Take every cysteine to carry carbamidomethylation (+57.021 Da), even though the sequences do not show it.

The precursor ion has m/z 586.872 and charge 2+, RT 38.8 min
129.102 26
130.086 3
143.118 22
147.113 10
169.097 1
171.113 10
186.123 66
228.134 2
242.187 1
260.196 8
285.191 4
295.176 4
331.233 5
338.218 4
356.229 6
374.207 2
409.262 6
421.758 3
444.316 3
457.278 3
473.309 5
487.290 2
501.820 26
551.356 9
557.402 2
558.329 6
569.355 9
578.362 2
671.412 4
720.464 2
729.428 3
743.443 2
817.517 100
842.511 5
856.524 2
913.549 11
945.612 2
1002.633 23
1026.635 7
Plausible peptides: {"AVGKPYLLALK": "high, 99%"}
Modified residues: none | Chemical formula: C57H97N13O13 | Share of listed intensity explained: 96% | Bonds covered: 10 of 10 | Observed mass: 1171.729 Da
Peak assignments: 129.102 = y1-H2O; 130.086 = y1-NH3; 143.118 = a2; 147.113 = y1; 171.113 = b2; 186.123 = int. GK; 228.134 = b3; 242.187 = y2-H2O; 260.196 = y2; 285.191 = int. VGK; 331.233 = y3; 338.218 = b4-H2O; 356.229 = b4; 374.207 = int. PYL; 409.262 = y7²⁺; 421.758 = b8²⁺; 444.316 = y4; 457.278 = b9²⁺; 473.309 = y8²⁺; 487.290 = int. PYLL; 501.820 = y9²⁺; 551.356 = y10²⁺; 557.402 = y5; 558.329 = int. PYLLA; 578.362 = precursor-NH3²⁺; 671.412 = int. PYLLAL; 720.464 = y6; 729.428 = b7; 817.517 = y7; 842.511 = b8; 913.549 = b9; 945.612 = y8; 1002.633 = y9; 1026.635 = b10

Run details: Recorded for this sample: run type: standard. Fragmented using HCD. Origin: chemical peptide synthesis.